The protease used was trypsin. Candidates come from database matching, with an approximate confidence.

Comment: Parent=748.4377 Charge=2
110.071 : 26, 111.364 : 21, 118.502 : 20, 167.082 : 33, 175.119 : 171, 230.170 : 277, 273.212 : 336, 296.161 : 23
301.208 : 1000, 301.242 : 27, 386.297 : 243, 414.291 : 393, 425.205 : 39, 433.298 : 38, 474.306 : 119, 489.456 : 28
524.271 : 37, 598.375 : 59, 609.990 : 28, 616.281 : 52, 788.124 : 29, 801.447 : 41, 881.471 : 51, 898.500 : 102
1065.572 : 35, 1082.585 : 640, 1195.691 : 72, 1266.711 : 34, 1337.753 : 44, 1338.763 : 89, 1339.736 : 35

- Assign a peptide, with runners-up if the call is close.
  (tmt)-AIPSPPTEVSIR (confident, 99%)

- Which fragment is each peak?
  - 175.12: y1+
- 230.17: intact tag
- 273.21: a1+
- 296.16: int. PPT
- 301.21: b1+
- 386.30: a2+
- 414.29: b2+
- 425.21: int. PPTE
- 474.31: y4+
- 524.27: int. PPTEV
- 598.38: b4+
- 801.45: y7+
- 881.47: y8-NH3+
- 898.50: y8+
- 1082.59: y10+

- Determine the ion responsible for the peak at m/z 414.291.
  It is b2+ at m/z 414.291: the first 2 residues (AI), charge 1+.

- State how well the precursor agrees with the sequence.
  A theoretical m/z of 748.4377 puts the error at 0.0 ppm.